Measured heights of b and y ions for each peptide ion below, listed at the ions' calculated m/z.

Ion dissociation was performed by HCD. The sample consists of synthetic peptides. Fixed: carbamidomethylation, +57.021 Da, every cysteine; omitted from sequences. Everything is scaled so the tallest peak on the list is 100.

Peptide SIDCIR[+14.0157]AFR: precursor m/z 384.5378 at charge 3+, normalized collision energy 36
175.119 47 y1
201.123 10 b2
282.174 5 y4²⁺
322.187 13 y2
338.716 10 y5²⁺
393.224 47 y3
418.732 86 y6²⁺
476.245 100 y7²⁺
532.787 9 y8²⁺

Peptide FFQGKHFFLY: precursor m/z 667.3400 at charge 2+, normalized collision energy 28
182.081 18 y1
295.144 19 b2
295.165 31 y2
373.193 3 b6²⁺
423.203 13 b3
442.234 6 y3
446.727 21 b7²⁺
480.224 3 b4
520.261 80 b8²⁺
576.803 100 b9²⁺
589.302 3 y4
593.806 35 y9²⁺
608.319 3 b5
726.361 10 y5
745.378 16 b6
854.456 5 y6
892.446 28 b7
911.477 35 y7
1039.515 62 b8
1152.599 7 b9
1186.604 4 y9

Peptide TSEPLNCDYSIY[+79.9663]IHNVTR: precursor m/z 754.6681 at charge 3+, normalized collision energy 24
189.087 7 b2
318.130 7 b3
489.278 3 y4
491.729 4 y7²⁺
528.266 3 b5
548.271 1 y8²⁺
591.787 8 y9²⁺
626.337 4 y5
673.319 5 y10²⁺
730.832 7 y11²⁺
739.421 3 y6
802.340 3 b7
810.847 13 y12²⁺
867.869 25 y13²⁺
924.411 9 y14²⁺
972.937 100 y15²⁺
982.451 4 y7
1037.459 8 y16²⁺
1182.567 3 y9

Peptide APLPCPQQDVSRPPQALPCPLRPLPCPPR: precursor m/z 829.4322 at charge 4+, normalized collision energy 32
169.097 35 b2
175.119 4 y1
272.172 3 y2
282.181 12 b3
379.234 1 b4
539.265 4 b5
656.022 3 y17³⁺
730.387 4 y12²⁺
737.066 3 y19³⁺
770.089 12 y20³⁺
808.431 12 y21³⁺
836.445 5 y7
851.118 12 y22³⁺
893.804 4 y23³⁺
897.140 6 b24³⁺
926.155 97 y24³⁺
928.478 3 b17²⁺
979.498 14 y25³⁺
983.529 10 y17²⁺
1011.849 100 y26³⁺
1049.544 16 y27³⁺

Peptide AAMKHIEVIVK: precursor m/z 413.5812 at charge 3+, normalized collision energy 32
143.081 35 b2
147.113 100 y1
246.181 71 y2
270.142 5 b5²⁺
274.122 2 b3
326.684 3 b6²⁺
350.734 2 y6²⁺
359.265 21 y3
391.205 51 b7²⁺
402.217 5 b4
419.263 69 y7²⁺
440.739 37 b8²⁺
458.334 29 y4
483.311 24 y8²⁺
497.281 5 b9²⁺
539.276 15 b5
548.831 28 y9²⁺
584.350 24 y10²⁺
587.376 38 y5
652.360 8 b6
700.460 30 y6
781.403 20 b7
837.519 41 y7
880.471 23 b8
965.614 5 y8
993.555 5 b9

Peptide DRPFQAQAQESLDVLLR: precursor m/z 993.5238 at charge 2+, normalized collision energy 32
175.119 20 y1
272.135 14 b2
288.203 2 y2
401.287 4 y3
500.355 50 y4
516.257 2 b4
586.278 3 b10²⁺
615.382 2 y5
629.794 3 b11²⁺
644.315 3 b5
686.336 3 b12²⁺
715.352 3 b6
728.466 1 y6
743.850 10 b13²⁺
793.384 2 b14²⁺
815.499 8 y7
843.411 5 b7
849.926 2 b15²⁺
857.960 7 y15²⁺
906.468 1 b16²⁺
914.448 4 b8
936.010 100 y16²⁺
944.541 4 y8
1042.506 4 b9
1072.600 5 y9
1143.637 8 y10
1171.549 7 b10
1271.695 7 y11
1342.733 8 y12
1371.665 5 b12
1470.791 4 y13
1486.692 33 b13
1617.859 2 y14
1698.845 3 b15
1714.912 12 y15
1811.929 7 b16

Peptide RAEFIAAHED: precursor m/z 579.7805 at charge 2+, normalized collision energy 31
134.045 1 y1
263.087 5 y2
344.692 5 b6²⁺
357.188 3 b3
380.211 3 b7²⁺
400.146 32 y3
448.741 64 b8²⁺
471.183 8 y4
504.257 4 b4
513.262 63 b9²⁺
542.221 6 y5
617.341 11 b5
688.378 24 b6
759.415 100 b7
802.373 2 y7
896.474 12 b8

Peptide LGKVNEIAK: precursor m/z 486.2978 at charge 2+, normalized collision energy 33
147.113 65 y1
171.113 17 b2
218.150 45 y2
299.208 12 b3
321.184 4 b6²⁺
331.234 19 y3
398.276 20 b4
401.245 47 y7²⁺
413.245 3 b8²⁺
429.756 89 y8²⁺
460.277 9 y4
512.319 4 b5
574.320 54 y5
641.362 38 b6
673.388 100 y6
754.446 13 b7
801.483 21 y7
825.483 6 b8
858.504 65 y8

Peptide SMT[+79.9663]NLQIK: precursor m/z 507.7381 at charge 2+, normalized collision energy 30
147.113 100 y1
219.080 52 b2
260.197 46 y2
388.255 41 y3
501.340 44 y4
615.382 75 y5
796.396 36 y6

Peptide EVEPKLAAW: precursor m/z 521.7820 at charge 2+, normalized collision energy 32
205.097 100 y1
229.118 20 b2
276.134 23 y2
343.205 15 y6²⁺
588.350 10 y5
685.403 65 y6
767.430 4 b7
814.446 22 y7
838.467 7 b8

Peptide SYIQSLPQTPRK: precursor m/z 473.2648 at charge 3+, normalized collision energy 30
147.113 7 y1
251.103 41 b2
363.716 59 y6²⁺
400.267 11 y3
420.259 7 y7²⁺
463.775 13 y8²⁺
501.314 15 y4
527.804 25 y9²⁺
584.346 17 y10²⁺
629.373 9 y5
726.426 100 y6
839.510 10 y7
926.542 35 y8

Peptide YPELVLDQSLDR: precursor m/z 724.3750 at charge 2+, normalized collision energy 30
175.119 18 y1
261.123 26 b2
290.146 4 y2
390.166 32 b3
403.230 1 y3
490.262 9 y4
503.250 18 b4
602.318 12 b5
618.321 34 y5
642.843 55 y11²⁺
715.403 8 b6
733.348 49 y6
830.429 3 b7
846.432 100 y7
945.500 74 y8
1058.584 48 y9
1187.627 42 y10
1284.679 10 y11